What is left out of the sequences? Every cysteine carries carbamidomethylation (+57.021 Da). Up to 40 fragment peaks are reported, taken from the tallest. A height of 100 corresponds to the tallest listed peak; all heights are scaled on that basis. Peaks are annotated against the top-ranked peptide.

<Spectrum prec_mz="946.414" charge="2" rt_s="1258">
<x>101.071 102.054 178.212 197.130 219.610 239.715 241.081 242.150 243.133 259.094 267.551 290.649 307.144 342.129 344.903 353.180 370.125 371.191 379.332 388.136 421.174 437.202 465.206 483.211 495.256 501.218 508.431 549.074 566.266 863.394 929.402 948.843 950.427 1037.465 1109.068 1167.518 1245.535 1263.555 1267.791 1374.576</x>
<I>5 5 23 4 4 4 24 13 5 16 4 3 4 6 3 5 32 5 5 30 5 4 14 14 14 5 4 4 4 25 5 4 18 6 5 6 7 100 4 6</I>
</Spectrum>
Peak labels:
imm. Q	101.071
a_1	102.054
b_2-H2O	241.081
internal LQ	242.150
internal EL	243.133
b_2	259.094
y_2	307.144
internal ELQ-H2O	353.180
b_3-H2O	370.125
internal ELQ	371.191
b_3	388.136
y_4	465.206
b_4-H2O	483.211
b_4	501.218
y_5	566.266
y_8	863.394
y_9	950.427
y_10	1037.465
y_12-H2O	1245.535
y_12	1263.555
y_13-NH3	1374.576
Match: EEELQPESSPAETSACK
Est. probability: 99%
Lower-ranked matches: n/a
Modifications: only the fixed ones | Chemical formula: C76H122N20O34S | Intensity explained: 76% | Cleavages seen: 10 of 16 | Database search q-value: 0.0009 | Measured neutral mass: 1890.813 Da

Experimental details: Sample conditions: run type: standard; material: synthetic tryptic peptide pool. Setup: Orbitrap Fusion ETD, HCD. These are synthetic peptides, not a digest.